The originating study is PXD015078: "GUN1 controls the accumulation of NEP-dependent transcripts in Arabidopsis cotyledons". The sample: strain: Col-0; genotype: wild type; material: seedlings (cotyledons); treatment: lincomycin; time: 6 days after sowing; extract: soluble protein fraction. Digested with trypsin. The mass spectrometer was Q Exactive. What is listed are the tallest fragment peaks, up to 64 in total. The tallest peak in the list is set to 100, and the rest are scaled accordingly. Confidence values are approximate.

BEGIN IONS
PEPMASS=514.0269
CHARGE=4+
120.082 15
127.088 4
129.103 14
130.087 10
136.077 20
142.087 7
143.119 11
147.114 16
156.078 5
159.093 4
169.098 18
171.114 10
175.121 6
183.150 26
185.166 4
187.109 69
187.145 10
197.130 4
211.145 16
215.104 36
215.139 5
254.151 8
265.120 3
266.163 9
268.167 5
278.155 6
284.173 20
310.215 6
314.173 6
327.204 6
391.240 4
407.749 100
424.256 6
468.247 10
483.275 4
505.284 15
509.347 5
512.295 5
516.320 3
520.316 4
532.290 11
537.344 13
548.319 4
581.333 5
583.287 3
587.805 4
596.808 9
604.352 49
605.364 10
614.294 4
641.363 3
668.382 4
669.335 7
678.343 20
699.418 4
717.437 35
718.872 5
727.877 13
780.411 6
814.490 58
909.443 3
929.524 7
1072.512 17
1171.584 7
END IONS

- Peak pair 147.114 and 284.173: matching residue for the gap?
  The peaks are 137.059 apart, matching histidine (H) with residue mass 137.059.

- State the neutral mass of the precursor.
  2052.078 Da, found by subtracting 1.00728 from the m/z and multiplying the difference by 4.

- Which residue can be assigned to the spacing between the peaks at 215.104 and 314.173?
  The spacing comes out at 99.069. That corresponds to valine (V), residue mass 99.068.

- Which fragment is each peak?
  y1 +K (147.11), y2 +H (284.17), y5 +PSD (583.29), y9^2 (532.29), y10^2 +E (596.81), y11^2 +Y (678.34), y12^2 +V (727.88), b2 +DV (215.10), b3 +V (314.17), y1-H2O (129.10), y1-NH3 (130.09), y2-H2O (266.16), y10-H2O^2 (587.81), y11-H2O^2 (669.34), y12-H2O^2 (718.87), b5-H2O (468.25), b6-H2O (581.33), a2 (187.11), Y immonium (136.08)

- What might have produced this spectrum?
  DVVATIVYEIRPNPSDHK (confidence 99%)

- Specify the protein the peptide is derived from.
  PITH domain-containing protein (At2g25950, A0A178VUE6), residues 174 to 191 (not unique: other genes encoding it, 2).

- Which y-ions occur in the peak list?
  y1, y2, y5, y9, y10, y11 and y12.

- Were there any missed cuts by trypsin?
  None.

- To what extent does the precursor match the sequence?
  Referenced to the computed m/z of 514.0233, the error is +7.0 ppm.